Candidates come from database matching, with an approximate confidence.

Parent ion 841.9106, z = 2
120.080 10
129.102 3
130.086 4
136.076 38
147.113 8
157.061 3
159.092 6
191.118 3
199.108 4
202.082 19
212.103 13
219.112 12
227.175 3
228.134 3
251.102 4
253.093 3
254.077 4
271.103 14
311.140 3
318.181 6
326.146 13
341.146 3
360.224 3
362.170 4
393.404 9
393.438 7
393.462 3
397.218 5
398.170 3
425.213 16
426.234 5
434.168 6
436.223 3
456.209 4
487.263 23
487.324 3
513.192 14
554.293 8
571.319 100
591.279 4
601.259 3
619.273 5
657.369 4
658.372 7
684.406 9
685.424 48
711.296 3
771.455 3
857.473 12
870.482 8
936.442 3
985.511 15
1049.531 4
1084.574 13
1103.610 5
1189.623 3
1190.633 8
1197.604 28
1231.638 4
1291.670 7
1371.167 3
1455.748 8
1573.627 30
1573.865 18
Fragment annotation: y1 +K at 147.11, y3 +NV at 360.22, y5 +PN at 571.32, y6 +I at 684.41, y7 +W at 870.48, y8 +D at 985.51, y9 +V at 1084.57, y10 +F at 1231.64, b2 +NS at 202.08, y1-H2O at 129.10, y1-NH3 at 130.09, y5-NH3 at 554.29, b3-H2O at 271.10, b4-H2O at 434.17, int PN at 212.10, int SY at 251.10, int YF at 311.14, int PNN at 326.15, int FVD at 362.17, int SYF at 398.17, int PNNV at 425.21, imm(F) at 120.08, imm(Y) at 136.08, imm(W) at 159.09
Rank 1: NSSYFVDWIPNNVK
Match confidence: almost certain, 99%
Modifications: none
Theoretical neutral mass: 1681.8100 Da
Matched intensity: 50%
Backbone bonds with an ion: 9 of 13
Protein match: Tubulin beta chain (A0A3Q0KDZ1)
Residues: 337-350
Species: Schistosoma mansoni

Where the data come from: Organism(s): Schistosoma mansoni. Sample conditions: material: esophageal fragment of adult worm; time: adult, 45 days after mouse infection. Protein cleavage by trypsin. Spectrometer: Q Exactive HF.